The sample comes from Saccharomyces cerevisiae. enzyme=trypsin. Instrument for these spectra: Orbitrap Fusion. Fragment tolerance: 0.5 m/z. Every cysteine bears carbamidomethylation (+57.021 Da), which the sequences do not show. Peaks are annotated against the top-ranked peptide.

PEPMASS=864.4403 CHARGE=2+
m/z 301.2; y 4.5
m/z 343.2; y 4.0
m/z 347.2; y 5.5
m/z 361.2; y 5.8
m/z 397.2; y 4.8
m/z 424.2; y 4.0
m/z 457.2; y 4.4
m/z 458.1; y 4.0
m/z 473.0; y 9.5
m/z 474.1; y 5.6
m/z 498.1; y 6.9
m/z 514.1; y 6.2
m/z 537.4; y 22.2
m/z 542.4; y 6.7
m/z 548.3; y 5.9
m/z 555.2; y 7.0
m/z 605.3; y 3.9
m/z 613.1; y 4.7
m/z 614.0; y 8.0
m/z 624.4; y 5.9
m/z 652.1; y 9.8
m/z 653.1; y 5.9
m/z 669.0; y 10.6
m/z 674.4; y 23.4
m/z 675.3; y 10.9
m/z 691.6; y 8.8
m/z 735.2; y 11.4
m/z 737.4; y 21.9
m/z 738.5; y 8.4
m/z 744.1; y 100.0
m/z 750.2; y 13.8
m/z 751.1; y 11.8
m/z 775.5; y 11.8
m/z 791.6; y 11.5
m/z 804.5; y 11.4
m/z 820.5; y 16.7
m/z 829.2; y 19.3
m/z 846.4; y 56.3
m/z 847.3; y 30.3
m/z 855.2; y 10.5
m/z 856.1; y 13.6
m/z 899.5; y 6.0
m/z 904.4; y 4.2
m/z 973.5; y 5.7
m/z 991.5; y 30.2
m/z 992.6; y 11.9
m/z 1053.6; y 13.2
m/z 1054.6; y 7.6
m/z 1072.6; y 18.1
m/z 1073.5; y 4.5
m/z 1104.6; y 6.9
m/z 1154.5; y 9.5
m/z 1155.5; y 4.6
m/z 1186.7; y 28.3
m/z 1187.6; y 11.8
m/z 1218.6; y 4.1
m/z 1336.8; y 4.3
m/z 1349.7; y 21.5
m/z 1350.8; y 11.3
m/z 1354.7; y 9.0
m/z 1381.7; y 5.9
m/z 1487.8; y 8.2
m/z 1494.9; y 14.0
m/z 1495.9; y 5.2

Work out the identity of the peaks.
y3 347.2
b3-H2O 361.2
b4 542.4
y5 624.4
b11++ 691.6
y6 737.4
y6 13C 738.5
y12++ 744.1
b13++ 791.6
b8-H2O 973.5
b8 991.5
b8 13C 992.6
y9 1072.6
y9 13C 1073.5
b9 1104.6
y10 1186.7
y10 13C 1187.6
b10 1218.6
y11 1349.7
y11 13C 1350.8
b11 1381.7
b12 1494.9
b12 13C 1495.9

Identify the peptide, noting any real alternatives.
LKHYNGYDINYISK
Confidence: near certain

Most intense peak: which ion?
The ion at m/z 744.1 is y12++, corresponding to the last 12 residues (HYNGYDINYISK), charge 2+.